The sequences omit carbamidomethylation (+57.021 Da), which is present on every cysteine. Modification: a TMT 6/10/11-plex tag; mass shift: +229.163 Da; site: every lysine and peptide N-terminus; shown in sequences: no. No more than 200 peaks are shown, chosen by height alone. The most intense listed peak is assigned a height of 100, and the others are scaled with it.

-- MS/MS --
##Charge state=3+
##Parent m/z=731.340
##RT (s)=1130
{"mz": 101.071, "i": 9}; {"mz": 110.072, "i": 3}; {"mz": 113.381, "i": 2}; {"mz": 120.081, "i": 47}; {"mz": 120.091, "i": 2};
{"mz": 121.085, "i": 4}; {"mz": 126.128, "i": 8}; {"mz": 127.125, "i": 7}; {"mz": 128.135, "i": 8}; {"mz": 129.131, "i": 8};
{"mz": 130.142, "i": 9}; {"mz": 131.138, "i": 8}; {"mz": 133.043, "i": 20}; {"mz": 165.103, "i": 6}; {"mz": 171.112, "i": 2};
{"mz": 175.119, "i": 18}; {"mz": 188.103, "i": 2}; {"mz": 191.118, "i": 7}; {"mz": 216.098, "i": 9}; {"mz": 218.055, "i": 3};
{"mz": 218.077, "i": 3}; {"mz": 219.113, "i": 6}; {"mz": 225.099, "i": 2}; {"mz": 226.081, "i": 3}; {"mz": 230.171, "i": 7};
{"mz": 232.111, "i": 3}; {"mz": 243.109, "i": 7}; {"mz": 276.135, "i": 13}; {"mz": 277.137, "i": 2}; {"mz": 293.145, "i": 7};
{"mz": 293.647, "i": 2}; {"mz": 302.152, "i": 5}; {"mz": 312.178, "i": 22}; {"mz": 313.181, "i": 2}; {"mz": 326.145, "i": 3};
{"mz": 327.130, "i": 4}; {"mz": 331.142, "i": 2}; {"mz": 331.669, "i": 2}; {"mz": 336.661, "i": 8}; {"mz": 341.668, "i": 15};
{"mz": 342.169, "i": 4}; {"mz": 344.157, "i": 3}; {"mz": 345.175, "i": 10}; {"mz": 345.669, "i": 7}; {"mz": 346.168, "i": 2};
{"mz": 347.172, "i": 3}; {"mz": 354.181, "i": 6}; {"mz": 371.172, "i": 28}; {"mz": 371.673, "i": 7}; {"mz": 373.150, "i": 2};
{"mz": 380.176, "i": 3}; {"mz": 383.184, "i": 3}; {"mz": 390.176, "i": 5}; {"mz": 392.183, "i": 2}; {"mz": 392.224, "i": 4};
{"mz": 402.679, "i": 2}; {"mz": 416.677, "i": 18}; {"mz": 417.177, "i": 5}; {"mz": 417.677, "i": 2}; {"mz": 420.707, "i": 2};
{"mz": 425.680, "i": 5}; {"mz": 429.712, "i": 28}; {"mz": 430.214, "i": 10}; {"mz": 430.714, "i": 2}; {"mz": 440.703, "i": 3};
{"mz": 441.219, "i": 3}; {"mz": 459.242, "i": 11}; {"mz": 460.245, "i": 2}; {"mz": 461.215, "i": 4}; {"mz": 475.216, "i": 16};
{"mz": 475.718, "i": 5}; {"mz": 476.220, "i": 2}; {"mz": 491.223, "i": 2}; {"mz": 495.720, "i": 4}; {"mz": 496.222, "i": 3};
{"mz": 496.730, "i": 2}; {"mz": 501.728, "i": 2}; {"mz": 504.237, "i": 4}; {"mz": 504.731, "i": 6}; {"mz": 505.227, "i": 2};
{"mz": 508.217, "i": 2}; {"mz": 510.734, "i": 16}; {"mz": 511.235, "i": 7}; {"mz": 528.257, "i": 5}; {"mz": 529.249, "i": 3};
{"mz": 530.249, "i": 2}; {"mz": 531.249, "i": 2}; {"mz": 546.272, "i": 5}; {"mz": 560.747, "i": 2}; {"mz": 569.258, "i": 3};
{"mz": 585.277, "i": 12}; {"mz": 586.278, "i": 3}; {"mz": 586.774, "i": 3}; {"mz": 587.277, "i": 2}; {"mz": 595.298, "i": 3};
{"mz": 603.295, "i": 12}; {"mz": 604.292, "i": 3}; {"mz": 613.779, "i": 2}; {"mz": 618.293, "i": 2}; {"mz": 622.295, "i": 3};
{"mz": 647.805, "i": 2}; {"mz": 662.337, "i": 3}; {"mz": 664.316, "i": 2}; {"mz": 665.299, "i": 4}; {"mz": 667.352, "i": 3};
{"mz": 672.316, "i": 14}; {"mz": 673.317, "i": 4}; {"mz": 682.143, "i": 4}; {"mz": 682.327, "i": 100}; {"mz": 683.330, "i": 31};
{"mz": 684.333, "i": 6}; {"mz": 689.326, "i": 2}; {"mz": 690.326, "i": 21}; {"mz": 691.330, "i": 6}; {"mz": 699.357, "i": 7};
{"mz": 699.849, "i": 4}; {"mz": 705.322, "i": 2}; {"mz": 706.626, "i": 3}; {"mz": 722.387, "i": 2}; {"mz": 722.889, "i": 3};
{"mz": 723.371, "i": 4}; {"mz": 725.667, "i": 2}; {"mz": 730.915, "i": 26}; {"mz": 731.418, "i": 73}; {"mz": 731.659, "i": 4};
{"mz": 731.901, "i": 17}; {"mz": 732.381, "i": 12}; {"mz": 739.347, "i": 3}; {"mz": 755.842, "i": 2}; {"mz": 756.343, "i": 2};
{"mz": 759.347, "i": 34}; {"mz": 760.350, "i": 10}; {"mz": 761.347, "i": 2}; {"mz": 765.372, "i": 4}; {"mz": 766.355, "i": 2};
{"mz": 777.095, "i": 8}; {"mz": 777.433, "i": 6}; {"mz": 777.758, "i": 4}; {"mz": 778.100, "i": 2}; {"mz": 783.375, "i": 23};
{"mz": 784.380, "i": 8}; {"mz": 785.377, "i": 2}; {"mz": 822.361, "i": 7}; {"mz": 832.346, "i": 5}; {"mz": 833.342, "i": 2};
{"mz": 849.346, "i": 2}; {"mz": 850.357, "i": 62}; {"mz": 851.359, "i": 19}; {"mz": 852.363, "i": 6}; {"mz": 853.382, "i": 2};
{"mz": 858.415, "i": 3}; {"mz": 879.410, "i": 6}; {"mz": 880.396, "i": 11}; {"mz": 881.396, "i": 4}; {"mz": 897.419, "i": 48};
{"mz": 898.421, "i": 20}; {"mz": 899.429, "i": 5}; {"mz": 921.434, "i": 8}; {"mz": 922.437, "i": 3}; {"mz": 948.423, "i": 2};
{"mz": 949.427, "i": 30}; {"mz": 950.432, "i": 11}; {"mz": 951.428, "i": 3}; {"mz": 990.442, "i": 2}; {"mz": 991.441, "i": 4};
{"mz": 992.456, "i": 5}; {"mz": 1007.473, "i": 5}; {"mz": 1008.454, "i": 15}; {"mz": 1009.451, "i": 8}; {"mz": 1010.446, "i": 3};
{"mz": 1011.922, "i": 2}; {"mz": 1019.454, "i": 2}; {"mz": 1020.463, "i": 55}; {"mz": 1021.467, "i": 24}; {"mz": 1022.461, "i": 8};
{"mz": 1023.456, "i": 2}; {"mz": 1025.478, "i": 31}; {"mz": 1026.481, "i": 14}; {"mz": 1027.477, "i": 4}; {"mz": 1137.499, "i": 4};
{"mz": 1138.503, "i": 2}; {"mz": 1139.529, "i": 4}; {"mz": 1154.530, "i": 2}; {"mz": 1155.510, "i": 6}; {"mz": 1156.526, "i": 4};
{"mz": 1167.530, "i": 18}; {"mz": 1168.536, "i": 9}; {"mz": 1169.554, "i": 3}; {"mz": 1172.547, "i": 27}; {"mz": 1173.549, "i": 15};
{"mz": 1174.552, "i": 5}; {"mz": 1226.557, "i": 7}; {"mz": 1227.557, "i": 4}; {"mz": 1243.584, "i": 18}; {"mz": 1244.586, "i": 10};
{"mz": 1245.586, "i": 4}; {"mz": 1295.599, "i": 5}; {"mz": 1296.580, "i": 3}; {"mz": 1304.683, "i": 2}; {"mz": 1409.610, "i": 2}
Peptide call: GGDSGSCVAFQNTPGSEHR - firm
Modifications: only the fixed ones
Chemical formula: C86[13C]4H139N28[15N]O33S
Explained intensity: 66%
Backbone bonds with an ion: 16 of 18
From protein: Solute carrier family 25 member 3 (Tmpo, A0A8I6AFR4)
Protein positions: 437-455
Measured neutral mass: 2190.998 Da
Stretches of unproven order: G1-D3
Interpreted peaks: 101.071 (Imm-Q), 110.072 (Imm-H), 120.081 (Imm-F), 121.085 (Imm-F iso1), 126.128 (reporter ion), 127.125 (reporter ion), 128.135 (reporter ion), 129.131 (reporter ion), 130.142 (reporter ion), 131.138 (reporter ion), 133.043 (Imm-C(cam)), 171.112 (VA internal), 175.119 (y1), 188.103 (NT-CO internal), 191.118 (AF-CO internal), 216.098 (NT internal), 219.113 (AF internal), 230.171 (cleaved tag), 243.109 (QN internal), 276.135 (FQ internal), 277.137 (FQ internal iso1), 312.178 (y2), 313.181 (y2 iso1), 326.145 (QNT-H2O internal), 331.142 (CVA internal), 341.668 (y6 2+), 342.169 (y6 2+ iso1), 344.157 (QNT internal), 347.172 (AFQ internal), 383.184 (y7-H2O 2+), 390.176 (FQN internal), 440.703 (y8-NH3 2+), 441.219 (y3), 459.242 (b3), 460.245 (b3 iso1), 461.215 (AFQN internal), 491.223 (FQNT internal), 504.237 (y9-H2O 2+), 504.731 (y9-NH3 2+), 508.217 (PGSEH internal), 528.257 (y4), 546.272 (b4), 585.277 (y5), 586.278 (y5 iso1), 587.277 (y5 iso2), 603.295 (b5), 613.779 (y11-NH3 2+), 622.295 (y11 2+), 664.316 (y6-H2O), 665.299 (y6-NH3), 672.316 (b6-H2O), 673.317 (b6-H2O iso1), 682.327 (y6), 683.330 (y6 iso1), 684.333 (y6 iso2), 690.326 (b6), 691.330 (b6 iso1), 725.667 (p-NH3 3+), 765.372 (y7-H2O), 766.355 (y7-NH3), 783.375 (y7), 784.380 (y7 iso1), 785.377 (y7 iso2), 822.361 (a7), 832.346 (b7-H2O), 833.342 (b7-H2O iso1), 850.357 (b7), 851.359 (b7 iso1), 852.363 (b7 iso2), 879.410 (y8-H2O), 880.396 (y8-NH3), 881.396 (y8-NH3 iso1), 897.419 (y8), 898.421 (y8 iso1), 899.429 (y8 iso2), 921.434 (a8), 922.437 (a8 iso1), 949.427 (b8), 950.432 (b8 iso1), 951.428 (b8 iso2), 1007.473 (y9-H2O), 1008.454 (y9-NH3), 1009.451 (y9-NH3 iso1), 1010.446 (y9-NH3 iso2), 1020.463 (b9), 1021.467 (b9 iso1), 1022.461 (b9 iso2), 1025.478 (y9), 1026.481 (y9 iso1), 1027.477 (y9 iso2), 1154.530 (y10-H2O), 1155.510 (y10-NH3), 1167.530 (b10), 1168.536 (b10 iso1), 1172.547 (y10), 1173.549 (y10 iso1), 1174.552 (y10 iso2), 1226.557 (y11-NH3), 1227.557 (y11-NH3 iso1), 1243.584 (y11), 1244.586 (y11 iso1), 1245.586 (y11 iso2), 1295.599 (b11)

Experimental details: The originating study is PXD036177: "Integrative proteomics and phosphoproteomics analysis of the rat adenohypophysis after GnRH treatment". Species of origin: Rattus norvegicus. Experimental condition: material: adenohypophysis; multiplexed conditions: negative control and GnRH (gonadorelin) treated. Peptides were produced with trypsin as the protease. Instrument: Q Exactive HF, HCD.